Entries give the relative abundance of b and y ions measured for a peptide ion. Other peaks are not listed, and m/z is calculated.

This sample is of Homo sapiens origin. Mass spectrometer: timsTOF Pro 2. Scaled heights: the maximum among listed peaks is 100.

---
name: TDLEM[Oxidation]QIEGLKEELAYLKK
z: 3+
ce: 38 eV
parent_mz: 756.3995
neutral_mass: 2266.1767
mass_to_charge: [217.082, 275.208, 330.166, 388.292, 459.209, 551.355, 561.332, 606.244, 622.392, 646.385, 702.340, 710.906, 734.303, 735.476, 767.448, 823.403, 831.477, 847.387, 858.922, 864.519, 904.995, 969.516, 976.429, 993.562, 996.995, 1026.058, 1033.451, 1083.572, 1121.656, 1291.762, 1420.805, 1533.889]
relInt: [36, 58, 41, 15, 12, 26, 33, 33, 22, 44, 23, 33, 32, 85, 41, 18, 93, 27, 30, 18, 80, 100, 19, 63, 16, 43, 40, 42, 8, 24, 16, 4]
ion: ["b2", "y2", "b3", "y3", "b4", "y4", "y9++", "b5", "y5", "y11++", "b12++", "y12++", "b6", "y6", "y13++", "b14++", "y14++", "b7", "b15++", "y7", "y15++", "y16++", "b8", "y8", "b17++", "y17++", "b9", "y18++", "y9", "y11", "y12", "y13"]

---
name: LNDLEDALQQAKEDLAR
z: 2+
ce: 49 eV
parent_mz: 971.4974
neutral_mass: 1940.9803
mass_to_charge: [343.161, 359.240, 585.288, 603.310, 700.315, 731.405, 771.352, 802.442, 884.436, 930.500, 1058.559, 1171.643, 1242.680, 1357.707, 1486.750]
relInt: [100, 60, 30, 46, 32, 28, 34, 29, 25, 21, 40, 71, 63, 24, 12]
ion: ["b3", "y3", "b5", "y5", "b6", "y6", "b7", "y7", "b8", "y8", "y9", "y10", "y11", "y12", "y13"]

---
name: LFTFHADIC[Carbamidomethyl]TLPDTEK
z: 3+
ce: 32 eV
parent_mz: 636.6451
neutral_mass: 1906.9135
mass_to_charge: [261.160, 276.155, 295.145, 323.671, 351.687, 359.190, 362.207, 377.203, 402.211, 416.703, 473.245, 482.226, 492.230, 509.276, 538.768, 553.260, 589.283, 596.282, 603.784, 631.800, 646.335, 660.326, 700.330, 702.367, 717.372, 766.366, 773.864, 803.415, 816.890, 824.388, 832.399, 881.411, 897.922, 945.483, 963.445, 1076.529, 1105.514, 1191.556, 1206.561, 1262.593, 1319.645, 1399.652]
relInt: [3, 3, 1, 1, 2, 3, 4, 14, 2, 5, 1, 9, 11, 1, 2, 4, 100, 2, 3, 1, 4, 1, 11, 19, 5, 1, 6, 36, 2, 37, 28, 1, 19, 20, 18, 3, 4, 6, 10, 2, 1, 2]
ion: ["b2", "y2", "y5++", "b5++", "y6++", "b6++", "b3", "y3", "y7++", "b7++", "b8++", "y8++", "y4", "b4", "y9++", "b9++", "y5", "y10++", "b10++", "y11++", "b5", "b11++", "y12++", "y6", "b6", "b13++", "y13++", "y7", "b14++", "y14++", "b7", "b15++", "y15++", "b8", "y8", "y9", "b9", "y10", "b10", "y11", "b11", "y12"]